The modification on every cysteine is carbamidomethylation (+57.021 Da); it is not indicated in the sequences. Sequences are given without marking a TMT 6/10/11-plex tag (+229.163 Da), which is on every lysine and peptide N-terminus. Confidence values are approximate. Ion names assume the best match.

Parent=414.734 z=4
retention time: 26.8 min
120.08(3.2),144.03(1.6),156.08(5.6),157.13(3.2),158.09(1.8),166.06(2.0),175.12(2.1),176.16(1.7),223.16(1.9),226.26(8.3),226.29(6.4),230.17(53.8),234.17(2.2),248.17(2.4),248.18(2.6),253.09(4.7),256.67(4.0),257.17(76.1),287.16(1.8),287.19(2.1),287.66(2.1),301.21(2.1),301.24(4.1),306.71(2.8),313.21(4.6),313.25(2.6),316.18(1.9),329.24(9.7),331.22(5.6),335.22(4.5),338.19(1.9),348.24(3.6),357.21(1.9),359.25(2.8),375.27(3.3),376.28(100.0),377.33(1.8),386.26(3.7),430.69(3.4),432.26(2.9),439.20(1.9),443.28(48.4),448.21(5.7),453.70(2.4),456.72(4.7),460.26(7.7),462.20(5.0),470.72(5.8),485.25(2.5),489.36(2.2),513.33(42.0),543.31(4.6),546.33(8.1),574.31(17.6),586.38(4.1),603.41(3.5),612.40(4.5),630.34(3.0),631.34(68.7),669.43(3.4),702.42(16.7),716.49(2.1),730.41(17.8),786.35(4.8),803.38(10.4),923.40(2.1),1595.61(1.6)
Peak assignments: y1 (376.28) | y2 (489.36) | y3 (603.41) | y4 (716.49) | b1 (331.22) | b2 (460.26) | b3 (574.31) | b5 (803.38) | b6^2+ (470.72) | y1-17 (359.25) | y3-17 (586.38) | b5-17 (786.35) | b6-17 (923.40) | b6-17^2+ (462.20) | a2 (432.26) | intact tag (230.17)
Call: TENNDHINLK
Conf.: high
Modified residues: only the fixed ones; Elemental formula: C65[13C]8H120N18[15N]2O23; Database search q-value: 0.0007; Protein's organism: Homo sapiens; Neutral mass: 1654.907 Da; Order not shown by the fragments: N4-D5

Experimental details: In terms of species, the sample is from Homo sapiens. The sample: strain: SaOS-2; material: osteosarcoma cells; tmt mix: MST4 overexpression and empty vector control, three replicates each. Proteins were subjected to digestion with trypsin. Spectra were acquired by HCD fragmentation; the instrument was Orbitrap Fusion.